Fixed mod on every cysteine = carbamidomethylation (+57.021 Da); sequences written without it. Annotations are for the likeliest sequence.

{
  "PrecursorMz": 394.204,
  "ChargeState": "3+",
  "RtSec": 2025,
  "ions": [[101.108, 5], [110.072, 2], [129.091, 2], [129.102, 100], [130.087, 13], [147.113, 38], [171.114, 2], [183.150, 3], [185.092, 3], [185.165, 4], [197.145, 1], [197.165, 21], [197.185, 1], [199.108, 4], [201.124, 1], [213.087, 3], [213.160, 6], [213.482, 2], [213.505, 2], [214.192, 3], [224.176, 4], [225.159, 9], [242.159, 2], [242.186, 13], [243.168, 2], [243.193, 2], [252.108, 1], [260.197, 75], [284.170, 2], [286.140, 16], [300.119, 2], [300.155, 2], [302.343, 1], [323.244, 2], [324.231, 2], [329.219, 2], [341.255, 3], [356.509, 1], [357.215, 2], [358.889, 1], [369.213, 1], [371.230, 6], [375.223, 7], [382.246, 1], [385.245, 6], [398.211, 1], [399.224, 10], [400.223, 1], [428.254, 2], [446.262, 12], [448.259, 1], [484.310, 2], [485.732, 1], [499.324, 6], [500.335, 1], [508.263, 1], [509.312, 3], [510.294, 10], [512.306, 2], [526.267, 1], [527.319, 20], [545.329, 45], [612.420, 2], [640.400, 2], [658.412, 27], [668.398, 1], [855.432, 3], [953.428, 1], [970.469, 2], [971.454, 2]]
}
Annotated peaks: 101.108 is K immonium | 110.072 is H immonium | 129.102 is y1-H2O | 130.087 is y1-NH3 | 147.113 is y1 | 183.150 is a2 | 284.170 is y2 | 356.509 is y9+++ | 398.211 is y3 | 485.732 is y8++ | 508.263 is y4-H2O | 526.267 is y4 | 855.432 is y7 | 953.428 is y8-NH3 | 970.469 is y8
Possible sequences:
#1 IPDSELQNHK (prob. 0.90)
Calculated monoisotopic mass: 1179.5884 Da
Bond coverage: 7 of 9
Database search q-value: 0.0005
From protein: Lon protease homolog, mitochondrial (PIM1, A6ZKS6)
Order not fixed by the main ion series: S4-L6
Likely also present: KIVADLK, 2+, precursor 393.76. Ions: 242.186 is b2 | 260.197 is y2 | 341.255 is b3 | 375.223 is y3 | 446.262 is y4 | 527.319 is b5 | 545.329 is y5 | 640.400 is b6 | 658.412 is y6

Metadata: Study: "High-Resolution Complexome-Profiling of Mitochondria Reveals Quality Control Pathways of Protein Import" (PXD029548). Taxonomy: Saccharomyces cerevisiae. Experimental condition: material: isolated mitochondria; extract: digitonin-solubilised protein complexes, blue native gel slice; fraction: gel slice 113. Digestion protease: trypsin. Which instrument? Orbitrap Exploris 480.